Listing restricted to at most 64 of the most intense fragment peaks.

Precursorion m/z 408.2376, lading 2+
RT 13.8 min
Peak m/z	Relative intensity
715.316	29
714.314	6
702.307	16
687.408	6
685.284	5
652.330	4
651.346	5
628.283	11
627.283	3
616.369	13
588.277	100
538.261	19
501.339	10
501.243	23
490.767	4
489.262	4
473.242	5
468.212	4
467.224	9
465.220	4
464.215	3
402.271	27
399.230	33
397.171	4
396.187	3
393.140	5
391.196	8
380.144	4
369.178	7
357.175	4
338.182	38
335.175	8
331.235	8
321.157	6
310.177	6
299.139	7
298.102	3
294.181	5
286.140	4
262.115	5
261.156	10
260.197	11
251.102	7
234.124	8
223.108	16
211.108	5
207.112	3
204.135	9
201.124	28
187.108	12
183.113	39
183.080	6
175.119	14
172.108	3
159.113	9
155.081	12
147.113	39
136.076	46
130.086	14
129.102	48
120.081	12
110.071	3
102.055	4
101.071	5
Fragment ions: 147.113 y1, 260.197 y2, 331.235 y3, 402.271 y4, 501.339 y5, 616.369 y6, 687.408 y7, 129.102 y1-H2O, 130.086 y1-NH3, 298.102 b3-NH3, 396.187 b4-H2O, 397.171 b4-NH3, 467.224 b5-H2O, 468.212 b5-NH3, 538.261 b6-H2O, 651.346 b7-H2O, 652.330 b7-NH3, 101.071 a1, 172.108 a2, 399.230 p-H2O(2+), 286.140 internal ADV, 357.175 internal ADVA
What it could be: {"QADVAALK": "confident, 99%"}
PTMs: none
Monoisotopic mass: 814.4549 Da
Bonds covered: 7 of 7
Protein's organism: Cellulophaga lytica

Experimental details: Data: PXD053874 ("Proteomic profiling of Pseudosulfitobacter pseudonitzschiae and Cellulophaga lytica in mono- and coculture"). The study's record names Cellulophaga lytica and Pseudosulfitobacter pseudonitzschiae. Sample conditions: material: cells from agar colonies; medium: RMAR agar (1.2% agar). The enzyme used for digestion was trypsin. Fragmentation was carried out by HCD, with Orbitrap Exploris 480 as the instrument.